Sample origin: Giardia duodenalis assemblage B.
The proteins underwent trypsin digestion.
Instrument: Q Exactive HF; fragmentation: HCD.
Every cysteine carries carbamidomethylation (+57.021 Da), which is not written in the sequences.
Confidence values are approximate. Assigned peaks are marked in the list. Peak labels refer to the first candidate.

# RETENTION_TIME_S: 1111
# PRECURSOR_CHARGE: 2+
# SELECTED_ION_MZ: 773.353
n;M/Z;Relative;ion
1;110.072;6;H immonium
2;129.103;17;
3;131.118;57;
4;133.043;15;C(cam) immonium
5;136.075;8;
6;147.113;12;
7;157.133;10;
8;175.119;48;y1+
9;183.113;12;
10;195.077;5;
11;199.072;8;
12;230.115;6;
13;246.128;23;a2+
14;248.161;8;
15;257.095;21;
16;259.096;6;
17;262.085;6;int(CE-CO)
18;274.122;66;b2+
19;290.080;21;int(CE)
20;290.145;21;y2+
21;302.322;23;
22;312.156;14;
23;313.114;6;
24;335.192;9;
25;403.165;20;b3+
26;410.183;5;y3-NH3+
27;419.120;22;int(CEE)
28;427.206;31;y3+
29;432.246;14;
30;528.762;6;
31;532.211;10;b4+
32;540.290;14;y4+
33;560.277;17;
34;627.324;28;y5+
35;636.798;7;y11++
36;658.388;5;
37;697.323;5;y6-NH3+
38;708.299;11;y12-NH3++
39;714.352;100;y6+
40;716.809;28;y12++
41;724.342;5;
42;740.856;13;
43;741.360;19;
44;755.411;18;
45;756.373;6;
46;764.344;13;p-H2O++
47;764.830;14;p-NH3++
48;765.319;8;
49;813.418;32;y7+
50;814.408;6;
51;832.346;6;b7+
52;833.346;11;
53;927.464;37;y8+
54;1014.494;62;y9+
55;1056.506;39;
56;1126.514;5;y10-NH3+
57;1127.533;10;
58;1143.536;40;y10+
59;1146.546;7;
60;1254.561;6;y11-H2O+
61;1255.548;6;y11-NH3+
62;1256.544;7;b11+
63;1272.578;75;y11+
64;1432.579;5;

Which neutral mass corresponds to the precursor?
By the relation M = (m/z − 1.00728) × 2, M is 1544.691 Da.

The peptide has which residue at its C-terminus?
Arginine, i.e. R.

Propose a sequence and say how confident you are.
- LCEESNVSSLHDR	0.99

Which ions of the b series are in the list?
b2, b3, b4, b7 and b11.